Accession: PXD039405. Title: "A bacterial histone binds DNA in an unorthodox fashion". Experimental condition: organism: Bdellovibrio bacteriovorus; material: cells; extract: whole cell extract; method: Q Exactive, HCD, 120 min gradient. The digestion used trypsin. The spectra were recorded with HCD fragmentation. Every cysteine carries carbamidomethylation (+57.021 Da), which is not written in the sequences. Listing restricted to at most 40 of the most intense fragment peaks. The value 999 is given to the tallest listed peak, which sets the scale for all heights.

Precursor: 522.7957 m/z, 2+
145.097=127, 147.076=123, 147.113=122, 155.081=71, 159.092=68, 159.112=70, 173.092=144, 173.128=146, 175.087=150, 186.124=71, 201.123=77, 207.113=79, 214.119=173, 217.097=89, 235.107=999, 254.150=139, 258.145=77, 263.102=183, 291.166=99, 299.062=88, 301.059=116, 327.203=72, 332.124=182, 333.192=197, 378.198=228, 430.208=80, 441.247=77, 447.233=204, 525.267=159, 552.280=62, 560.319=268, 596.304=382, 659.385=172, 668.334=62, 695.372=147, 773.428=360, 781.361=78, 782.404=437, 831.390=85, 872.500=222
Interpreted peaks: 147.113 (y1+ +K); 333.192 (y2+ +W); 447.233 (y3+ +N); 560.319 (y4+ +L); 659.385 (y5+ +V); 773.428 (y6+ +N); 872.500 (y7+ +V); 173.092 (b2+ +AT); 430.208 (y3-NH3+); 155.081 (b2-H2O+); 254.150 (b3-H2O+); 695.372 (b7-NH3+); 145.097 (a2+); 327.203 (internal NVL); 441.247 (internal NVLN); 159.092 (imm. W)
Top candidate: ATVNVLNWK
Certainty: 99%
Modifications: none | Calculated mass: 1043.5764 Da | Matched intensity: 37% | Protein: Large ribosomal subunit protein uL4 (rplD, P61061) | Residues: 2-10 | Observed mass: 1043.577 Da